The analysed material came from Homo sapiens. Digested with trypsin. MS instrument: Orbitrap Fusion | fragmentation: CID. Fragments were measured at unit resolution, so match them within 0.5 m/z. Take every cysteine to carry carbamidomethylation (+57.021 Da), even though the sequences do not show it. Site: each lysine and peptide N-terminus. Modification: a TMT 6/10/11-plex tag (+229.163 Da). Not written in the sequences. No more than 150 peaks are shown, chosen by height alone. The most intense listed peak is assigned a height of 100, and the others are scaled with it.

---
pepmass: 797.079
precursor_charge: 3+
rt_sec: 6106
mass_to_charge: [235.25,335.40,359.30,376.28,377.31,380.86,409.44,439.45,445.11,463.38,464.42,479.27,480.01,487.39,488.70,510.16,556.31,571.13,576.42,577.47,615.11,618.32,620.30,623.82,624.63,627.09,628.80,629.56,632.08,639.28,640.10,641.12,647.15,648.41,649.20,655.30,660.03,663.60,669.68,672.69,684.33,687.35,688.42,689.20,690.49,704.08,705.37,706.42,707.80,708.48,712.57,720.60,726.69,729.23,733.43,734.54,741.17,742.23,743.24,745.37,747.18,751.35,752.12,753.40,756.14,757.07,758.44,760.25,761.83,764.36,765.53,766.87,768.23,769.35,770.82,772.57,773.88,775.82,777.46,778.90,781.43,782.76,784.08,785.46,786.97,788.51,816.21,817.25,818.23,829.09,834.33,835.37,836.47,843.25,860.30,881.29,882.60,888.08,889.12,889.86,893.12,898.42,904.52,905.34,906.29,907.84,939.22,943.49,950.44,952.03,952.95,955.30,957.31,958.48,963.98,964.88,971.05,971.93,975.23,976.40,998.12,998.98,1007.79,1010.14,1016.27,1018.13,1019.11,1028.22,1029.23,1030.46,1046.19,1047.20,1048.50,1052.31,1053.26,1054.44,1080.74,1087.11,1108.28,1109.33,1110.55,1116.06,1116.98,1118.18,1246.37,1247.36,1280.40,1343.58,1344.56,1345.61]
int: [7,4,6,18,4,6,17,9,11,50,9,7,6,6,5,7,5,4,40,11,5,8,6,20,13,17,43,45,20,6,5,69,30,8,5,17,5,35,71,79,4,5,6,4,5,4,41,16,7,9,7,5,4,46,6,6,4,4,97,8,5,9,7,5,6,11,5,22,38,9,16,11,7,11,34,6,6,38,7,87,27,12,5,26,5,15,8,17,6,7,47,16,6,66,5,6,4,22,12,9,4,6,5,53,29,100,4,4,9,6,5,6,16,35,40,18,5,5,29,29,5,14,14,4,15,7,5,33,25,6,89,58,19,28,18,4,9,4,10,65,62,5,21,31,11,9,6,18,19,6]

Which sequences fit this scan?
EGACLGASAPHGFAEELSK - 0.99

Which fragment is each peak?
| m/z | ion |
|---|---|
| 376.28 | y1 |
| 377.31 | y1 isotope |
| 463.38 | y2 |
| 464.42 | y2 isotope |
| 576.42 | y3 |
| 577.47 | y3 isotope |
| 623.82 | y9^2+ |
| 641.12 | b11^2+ |
| 647.15 | b4 |
| 669.68 | b12^2+ |
| 672.69 | y10^2+ |
| 705.37 | y4 |
| 706.42 | y4 isotope |
| 707.80 | y11^2+ |
| 743.24 | b13^2+ |
| 751.35 | y12^2+ |
| 760.25 | b5 |
| 769.35 | b14-18^2+ |
| 786.97 | y13^2+ |
| 817.25 | b6 |
| 818.23 | b6 isotope |
| 834.33 | y5 |
| 835.37 | y5 isotope |
| 843.25 | b15^2+ |
| 905.34 | y6 |
| 906.29 | y6 isotope |
| 907.84 | b16^2+ |
| 952.03 | y16^2+ |
| 957.31 | b8-18 |
| 963.98 | b17^2+ |
| 975.23 | b8 |
| 1016.27 | y18^2+ |
| 1046.19 | b9 |
| 1047.20 | b9 isotope |
| 1052.31 | y7 |
| 1053.26 | y7 isotope |
| 1109.33 | y8 |
| 1246.37 | y9 |
| 1247.36 | y9 isotope |
| 1280.40 | b11 |
| 1343.58 | y10 |

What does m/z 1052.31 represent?
The ion at m/z 1052.31 is y7, corresponding to the last 7 residues (FAEELSK), charge 1+.

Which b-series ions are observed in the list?
b4, b5, b6, b8, b9, b11, b12, b13, b15, b16 and b17.

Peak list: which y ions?
y1, y2, y3, y4, y5, y6, y7, y8, y9, y10, y11, y12, y13, y16 and y18.

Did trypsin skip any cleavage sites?
It has none.